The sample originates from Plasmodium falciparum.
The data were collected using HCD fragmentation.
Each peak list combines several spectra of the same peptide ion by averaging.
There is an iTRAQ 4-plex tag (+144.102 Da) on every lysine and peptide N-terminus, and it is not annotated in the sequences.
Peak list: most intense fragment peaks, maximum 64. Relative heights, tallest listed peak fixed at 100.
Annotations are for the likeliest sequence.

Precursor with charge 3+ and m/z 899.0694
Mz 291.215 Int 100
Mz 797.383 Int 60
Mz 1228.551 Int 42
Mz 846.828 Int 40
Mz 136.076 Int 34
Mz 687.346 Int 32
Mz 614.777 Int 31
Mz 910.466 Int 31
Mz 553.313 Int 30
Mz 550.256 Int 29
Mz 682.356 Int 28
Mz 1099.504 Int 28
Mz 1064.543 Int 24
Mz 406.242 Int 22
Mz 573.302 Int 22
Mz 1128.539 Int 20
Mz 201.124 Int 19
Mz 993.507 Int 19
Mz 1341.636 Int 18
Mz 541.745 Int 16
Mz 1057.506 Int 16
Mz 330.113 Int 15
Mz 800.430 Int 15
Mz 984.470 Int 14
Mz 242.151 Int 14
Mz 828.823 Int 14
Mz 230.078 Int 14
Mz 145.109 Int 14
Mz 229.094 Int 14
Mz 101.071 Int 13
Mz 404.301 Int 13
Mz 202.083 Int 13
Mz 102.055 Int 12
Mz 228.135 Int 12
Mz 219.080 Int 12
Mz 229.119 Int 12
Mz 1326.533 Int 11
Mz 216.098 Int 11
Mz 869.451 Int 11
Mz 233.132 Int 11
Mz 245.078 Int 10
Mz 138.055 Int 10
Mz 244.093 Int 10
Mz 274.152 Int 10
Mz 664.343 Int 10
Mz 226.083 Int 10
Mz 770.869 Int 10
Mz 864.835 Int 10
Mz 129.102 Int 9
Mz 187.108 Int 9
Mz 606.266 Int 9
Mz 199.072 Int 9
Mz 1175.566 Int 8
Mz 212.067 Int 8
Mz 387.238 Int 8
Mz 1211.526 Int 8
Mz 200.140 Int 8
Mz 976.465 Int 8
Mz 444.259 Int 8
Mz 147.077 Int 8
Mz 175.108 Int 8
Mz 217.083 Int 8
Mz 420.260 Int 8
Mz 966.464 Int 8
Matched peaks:
101.071 imm Q
102.055 imm E
145.109 intact tag
200.140 NL-CO internal
201.124 ID-CO internal
216.098 EN-CO internal
217.083 DE-CO internal
219.080 AM[Oxidation] internal
226.083 EN-H2O internal
228.135 NL internal
229.119 ID internal
242.151 LQ internal
244.093 EN internal
245.078 DE internal
274.152 b1
291.215 y1
387.238 b2
406.242 y2
444.259 b3
553.313 y3
573.302 b4
664.343 y4-H2O
682.356 y4
687.346 b5
797.383 y5
800.430 b6
869.451 b7-H3PO4
910.466 y6
984.470 b8-H3PO4
993.507 y7-CH4SO
1057.506 y7
1064.543 y8-CH4SO
1099.504 b9-H3PO4
1128.539 y8
1211.526 y19^2+
1228.551 b10-H3PO4
1326.533 b10
1341.636 b11-H3PO4
Match: ELGENLS[Phospho]DDELQAM[Oxidation]IDEFDK [0.99]
Elemental formula: C105[13C]6H176N25[15N]2O46PS; Calculated monoisotopic mass: 2694.1863 Da; Matched intensity: 67%; Residues whose order the peaks leave open: S7-E10, L11-Q12